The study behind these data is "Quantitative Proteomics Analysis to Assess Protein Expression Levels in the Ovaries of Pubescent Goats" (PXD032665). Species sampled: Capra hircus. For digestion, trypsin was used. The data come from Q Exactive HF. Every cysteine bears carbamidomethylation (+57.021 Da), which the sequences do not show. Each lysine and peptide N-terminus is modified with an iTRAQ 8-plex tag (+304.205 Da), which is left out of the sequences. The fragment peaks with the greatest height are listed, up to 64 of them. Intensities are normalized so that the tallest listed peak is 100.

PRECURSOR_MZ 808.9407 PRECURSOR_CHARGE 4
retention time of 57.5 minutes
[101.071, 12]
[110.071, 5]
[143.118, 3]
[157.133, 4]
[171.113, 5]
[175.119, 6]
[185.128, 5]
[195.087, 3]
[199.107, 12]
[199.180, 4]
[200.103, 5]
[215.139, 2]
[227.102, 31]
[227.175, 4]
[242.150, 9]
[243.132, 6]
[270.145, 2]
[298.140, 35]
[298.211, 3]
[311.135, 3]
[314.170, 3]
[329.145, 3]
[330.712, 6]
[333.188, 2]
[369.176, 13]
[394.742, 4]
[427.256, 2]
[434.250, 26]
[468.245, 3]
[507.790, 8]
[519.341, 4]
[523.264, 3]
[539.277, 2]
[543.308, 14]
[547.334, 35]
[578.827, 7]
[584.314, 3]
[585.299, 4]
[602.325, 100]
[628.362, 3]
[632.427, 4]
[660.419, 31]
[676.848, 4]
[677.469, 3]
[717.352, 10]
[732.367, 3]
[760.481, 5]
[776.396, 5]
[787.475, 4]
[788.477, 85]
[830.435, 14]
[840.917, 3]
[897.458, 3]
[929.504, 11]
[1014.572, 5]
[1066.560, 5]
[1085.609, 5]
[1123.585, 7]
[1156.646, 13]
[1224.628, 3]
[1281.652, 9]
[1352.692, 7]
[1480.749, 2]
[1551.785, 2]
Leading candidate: ELLQPEAAVALLEAQAGTGHVIDPATSAR
Posterior probability: 99%
Theoretical neutral mass: 3231.7406 Da
Precursor error: -2.1 ppm
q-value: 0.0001
Observed mass: 3231.734 Da
Order taken from the database: P5-E6, V9-L11, P24-T26, S27-A28
Ion assignments:
| m/z | ion |
|---|---|
| 101.071 | immonium Q |
| 110.071 | immonium H |
| 143.118 | internal-AV-CO |
| 157.133 | internal-AL-CO |
| 171.113 | internal-AV |
| 175.119 | y1 |
| 185.128 | internal-AL |
| 195.087 | internal-GH |
| 199.107 | internal-PE-CO |
| 199.180 | internal-LL-CO |
| 200.103 | internal-AQ |
| 215.139 | internal-LE-CO |
| 227.102 | internal-PE |
| 227.175 | internal-LL |
| 242.150 | internal-LQ |
| 243.132 | internal-LE |
| 270.145 | internal-PAT |
| 298.140 | internal-PEA |
| 298.211 | internal-ALL |
| 311.135 | internal-EAQ-H2O |
| 314.170 | internal-LEA |
| 329.145 | internal-EAQ |
| 333.188 | y3 |
| 369.176 | internal-PEAA |
| 427.256 | internal-ALLE |
| 434.250 | b1 |
| 468.245 | internal-LQPE |
| 519.341 | a2 |
| 539.277 | internal-PEAAVA |
| 547.334 | b2 |
| 584.314 | y6-H2O |
| 585.299 | y6-NH3 |
| 602.325 | y6 |
| 632.427 | a3 |
| 660.419 | b3 |
| 676.848 | y14++ |
| 717.352 | y7 |
| 732.367 | y15-NH3++ |
| 760.481 | a4 |
| 776.396 | y16++ |
| 788.477 | b4 |
| 830.435 | y8 |
| 840.917 | y17++ |
| 897.458 | y18++ |
| 929.504 | y9 |
| 1014.572 | b6 |
| 1066.560 | y10 |
| 1085.609 | b7 |
| 1123.585 | y11 |
| 1156.646 | b8 |
| 1224.628 | y12 |
| 1281.652 | y13 |
| 1352.692 | y14 |
| 1480.749 | y15 |
| 1551.785 | y16 |